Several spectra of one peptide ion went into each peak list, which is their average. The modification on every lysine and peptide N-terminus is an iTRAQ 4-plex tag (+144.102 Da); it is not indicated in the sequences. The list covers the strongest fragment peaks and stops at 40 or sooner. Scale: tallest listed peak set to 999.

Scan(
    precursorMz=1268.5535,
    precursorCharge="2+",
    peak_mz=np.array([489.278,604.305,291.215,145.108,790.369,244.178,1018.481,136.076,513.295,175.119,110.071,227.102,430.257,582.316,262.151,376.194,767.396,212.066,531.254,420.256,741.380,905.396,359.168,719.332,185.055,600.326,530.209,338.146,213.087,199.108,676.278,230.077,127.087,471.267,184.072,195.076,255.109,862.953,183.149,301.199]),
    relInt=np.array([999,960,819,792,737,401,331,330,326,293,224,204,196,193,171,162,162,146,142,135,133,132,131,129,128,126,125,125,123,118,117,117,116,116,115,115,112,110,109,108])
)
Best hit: VWT(+79.97)SGQVEEYDLDADDINSR
Confidence: likely
Other possibilities: VWTS(+79.97)GQVEEYDLDADDINSR (long shot)
What each peak is, assuming the first: 175.12 [y1], 262.15 [y2], 376.19 [y3], 489.28 [y4], 604.31 [y5], 719.33 [y6], 790.37 [y7], 905.40 [y8], 1018.48 [y9], 244.18 [b1], 430.26 [b2], 359.17 [y3-NH3], 471.27 [y4-H2O], 513.30 [b3-H3PO4], 600.33 [b4-H3PO4], 136.08 [Y immonium], 145.11 [intact tag]

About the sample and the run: Derived from Plasmodium falciparum. Dissociation method: HCD.